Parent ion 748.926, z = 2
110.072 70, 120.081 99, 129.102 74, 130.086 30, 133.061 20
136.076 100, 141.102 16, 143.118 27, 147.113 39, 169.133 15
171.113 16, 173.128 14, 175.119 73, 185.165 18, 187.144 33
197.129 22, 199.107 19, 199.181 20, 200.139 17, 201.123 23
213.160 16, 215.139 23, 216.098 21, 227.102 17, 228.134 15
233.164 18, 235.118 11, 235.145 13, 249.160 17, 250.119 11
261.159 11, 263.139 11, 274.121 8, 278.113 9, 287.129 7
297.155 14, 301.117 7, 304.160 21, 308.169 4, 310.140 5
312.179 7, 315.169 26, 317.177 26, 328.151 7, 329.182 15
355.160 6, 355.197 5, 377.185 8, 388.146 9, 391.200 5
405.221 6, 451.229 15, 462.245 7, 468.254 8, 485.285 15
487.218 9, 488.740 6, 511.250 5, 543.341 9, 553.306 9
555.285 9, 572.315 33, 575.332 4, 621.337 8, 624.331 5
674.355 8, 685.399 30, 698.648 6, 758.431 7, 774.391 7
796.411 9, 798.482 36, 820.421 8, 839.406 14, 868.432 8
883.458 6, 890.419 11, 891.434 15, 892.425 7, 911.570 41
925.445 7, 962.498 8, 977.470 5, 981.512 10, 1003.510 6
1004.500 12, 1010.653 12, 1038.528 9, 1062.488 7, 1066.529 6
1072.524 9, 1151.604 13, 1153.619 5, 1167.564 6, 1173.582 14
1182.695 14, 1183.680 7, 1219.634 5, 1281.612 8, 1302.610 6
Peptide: VSQGDVLLISPGGVR
Certainty: 99%
Other possibilities: none
Modifications: none
Calculated mass: 1495.8358 Da
Matched intensity: 20%
From protein: Acyltransferase (A0A3Q0KRI6)
Position in protein: 244-258
Precursor neutral mass: 1495.837 Da
Annotated peaks: 175.12 [y(1)+], 297.16 [b(3)-H2O+], 315.17 [b(3)+], 355.16 [b(4)-NH3+], 468.25 [y(5)-NH3+], 485.29 [y(5)+], 487.22 [b(5)+], 555.29 [y(6)-NH3+], 572.32 [y(6)+], 685.40 [y(7)+], 798.48 [y(8)+], 911.57 [y(9)+], 1010.65 [y(10)+], 1182.70 [y(12)+]

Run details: Taxonomy: Schistosoma mansoni. Conditions of this sample: material: male head; time: adult, 45 days after mouse infection; sex: male. Protein cleavage by trypsin.